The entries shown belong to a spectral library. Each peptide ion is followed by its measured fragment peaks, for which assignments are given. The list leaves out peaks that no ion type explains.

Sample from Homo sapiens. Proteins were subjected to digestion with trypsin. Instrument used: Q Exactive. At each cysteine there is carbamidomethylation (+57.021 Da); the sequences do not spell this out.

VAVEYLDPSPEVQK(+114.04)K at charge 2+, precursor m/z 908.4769
[
143.118;8 (a2)
147.112;7 (y1)
171.112;19 (b2)
229.117;11 (internal VE)
270.181;14 (b3)
300.154;14 (internal AVE)
389.250;8 (y2)
392.182;23 (internal VEY)
399.223;19 (b4)
463.218;12 (internal AVEY)
562.282;16 (b5)
616.379;8 (y4)
790.398;8 (b7)
842.470;17 (y6)
1026.558;100 (y8)
1141.583;41 (y9)
1254.654;20 (y10)
1417.734;8 (y11)
]
Reliability: high

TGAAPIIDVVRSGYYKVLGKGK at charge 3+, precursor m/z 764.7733
[
129.102;9 (y1-H2O)
131.081;6 (a2)
136.075;5 (imm Y)
159.076;40 (b2)
183.149;13 (internal PI-CO)
186.124;3 (y2-H2O)
200.102;2 (internal GAA)
204.134;3 (y2)
211.144;7 (internal PI)
212.102;5 (b3-H2O)
230.113;94 (b3)
273.155;14 (a4)
283.139;4 (b4-H2O)
301.149;25 (b4)
332.229;2 (y3)
389.249;5 (y4)
398.203;2 (b5)
439.255;3 (internal PIID)
502.334;6 (y5)
601.400;4 (y6)
688.401;7 (y19³⁺)
719.406;3 (y13-NH3²⁺)
729.495;2 (y7)
759.099;4 (precursor-NH3³⁺)
777.459;3 (y14²⁺)
777.957;5 (y14²⁺ isotope)
834.976;9 (y15²⁺)
835.474;12 (y15²⁺ isotope)
891.513;20 (y16²⁺)
948.055;5 (y17²⁺)
948.563;11 (y17²⁺ isotope)
987.574;3 (y18-H2O²⁺)
988.069;7 (y18-NH3²⁺)
996.583;100 (y18²⁺)
1032.104;16 (y19²⁺)
1067.615;9 (y20²⁺)
]
Reliability: high